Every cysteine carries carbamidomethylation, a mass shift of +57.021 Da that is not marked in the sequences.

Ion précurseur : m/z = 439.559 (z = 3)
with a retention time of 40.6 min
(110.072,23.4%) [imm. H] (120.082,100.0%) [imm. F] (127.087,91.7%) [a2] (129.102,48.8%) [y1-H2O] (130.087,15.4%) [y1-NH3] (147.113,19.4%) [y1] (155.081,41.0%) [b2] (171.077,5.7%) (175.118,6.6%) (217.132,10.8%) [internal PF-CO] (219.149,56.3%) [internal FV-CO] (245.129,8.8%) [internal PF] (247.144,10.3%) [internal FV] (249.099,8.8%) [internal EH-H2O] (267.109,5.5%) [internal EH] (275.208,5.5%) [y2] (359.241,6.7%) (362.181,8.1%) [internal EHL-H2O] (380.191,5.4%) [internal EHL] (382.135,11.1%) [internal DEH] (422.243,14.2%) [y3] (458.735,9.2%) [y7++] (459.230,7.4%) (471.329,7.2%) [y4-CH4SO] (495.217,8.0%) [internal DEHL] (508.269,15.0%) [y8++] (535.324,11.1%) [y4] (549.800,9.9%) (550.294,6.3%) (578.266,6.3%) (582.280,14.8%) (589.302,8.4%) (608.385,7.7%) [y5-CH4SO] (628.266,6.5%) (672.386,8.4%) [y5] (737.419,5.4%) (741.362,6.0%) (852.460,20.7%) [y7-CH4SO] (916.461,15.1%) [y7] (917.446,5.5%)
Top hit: GPFVDEHLM(ox)KK - 0.99
PTMs: oxidation on M9 | Formula: C59H93N15O17S | Intensity explained: 86% | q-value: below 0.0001 | Protein: Small ribosomal subunit protein uS19 (rpsS, P0A4B5) | Residues: 8-18 | Taxon: Streptococcus pneumoniae | Measured neutral mass: 1315.655 Da | Stretches of unproven order: G1-P2, D5-E6

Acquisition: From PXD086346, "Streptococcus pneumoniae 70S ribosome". The sample was sourced from Streptococcus pneumoniae TIGR4. Sample details: strain: TIGR4; material: purified 70S ribosome; extract: in-gel trypsin digest, three gel slices. Peptides were produced with trypsin as the protease. Instrument = Q Exactive HF.